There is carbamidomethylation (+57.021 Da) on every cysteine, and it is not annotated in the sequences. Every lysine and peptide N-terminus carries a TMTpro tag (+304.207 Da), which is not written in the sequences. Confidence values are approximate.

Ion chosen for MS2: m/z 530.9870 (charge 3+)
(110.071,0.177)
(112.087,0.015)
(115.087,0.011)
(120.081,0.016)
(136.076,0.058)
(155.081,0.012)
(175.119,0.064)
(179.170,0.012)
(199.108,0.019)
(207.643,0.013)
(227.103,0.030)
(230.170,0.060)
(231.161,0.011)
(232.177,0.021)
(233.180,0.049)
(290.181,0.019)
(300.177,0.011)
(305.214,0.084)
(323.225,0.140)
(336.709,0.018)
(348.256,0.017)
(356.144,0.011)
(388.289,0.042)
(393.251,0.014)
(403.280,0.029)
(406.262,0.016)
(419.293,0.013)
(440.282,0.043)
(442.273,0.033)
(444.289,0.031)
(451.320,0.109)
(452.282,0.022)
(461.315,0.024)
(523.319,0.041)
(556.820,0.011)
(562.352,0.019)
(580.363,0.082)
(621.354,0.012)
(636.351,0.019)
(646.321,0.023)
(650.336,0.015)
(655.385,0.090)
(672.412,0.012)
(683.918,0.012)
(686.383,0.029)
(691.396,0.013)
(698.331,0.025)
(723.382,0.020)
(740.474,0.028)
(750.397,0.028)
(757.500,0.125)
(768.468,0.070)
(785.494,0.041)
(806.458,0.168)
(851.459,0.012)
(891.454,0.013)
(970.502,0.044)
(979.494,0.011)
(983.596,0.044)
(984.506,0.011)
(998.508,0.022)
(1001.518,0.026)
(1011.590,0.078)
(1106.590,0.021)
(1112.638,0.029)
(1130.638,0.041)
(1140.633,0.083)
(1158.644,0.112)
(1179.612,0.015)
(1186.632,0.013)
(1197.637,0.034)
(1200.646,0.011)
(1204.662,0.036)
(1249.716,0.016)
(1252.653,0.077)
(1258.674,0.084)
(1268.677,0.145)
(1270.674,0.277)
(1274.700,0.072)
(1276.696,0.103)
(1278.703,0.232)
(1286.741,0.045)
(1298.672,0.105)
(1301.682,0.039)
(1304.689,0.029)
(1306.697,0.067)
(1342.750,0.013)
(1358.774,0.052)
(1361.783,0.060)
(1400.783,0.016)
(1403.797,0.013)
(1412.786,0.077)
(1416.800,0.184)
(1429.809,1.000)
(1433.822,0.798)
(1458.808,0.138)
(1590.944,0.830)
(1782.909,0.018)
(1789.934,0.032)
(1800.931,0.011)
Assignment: RPGGLPEEK [90%]
Precursor error: +0.3 ppm
Protein match: Cyclin-dependent kinase 5 regulatory subunit 2 (Cdk5r2, F1M491)
Protein's organism: Rattus norvegicus
Identified fragments: {"112.09": "imm R-NH3", "231.16": "b1²⁺", "305.21": "whole tag", "336.71": "b4²⁺", "393.25": "b5²⁺", "451.32": "y1", "461.32": "b1", "556.82": "y8-H2O²⁺", "562.35": "y2-H2O", "580.36": "y2", "655.39": "b4-NH3", "672.41": "b4", "691.40": "y3-H2O", "757.50": "a5", "768.47": "b5-NH3", "785.49": "b5", "806.46": "y4", "983.60": "a7", "1011.59": "b7", "1112.64": "a8", "1130.64": "y8", "1140.63": "b8", "1590.94": "precursor"}

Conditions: Sampled organism(s): Rattus norvegicus. Conditions of this sample: material: hippocampus; time: aged (70 weeks old at start); tmt mix: ethanol gavage and water gavage rats; fraction: 1. Cleaved with trypsin. Acquisition instrument: Q Exactive HF.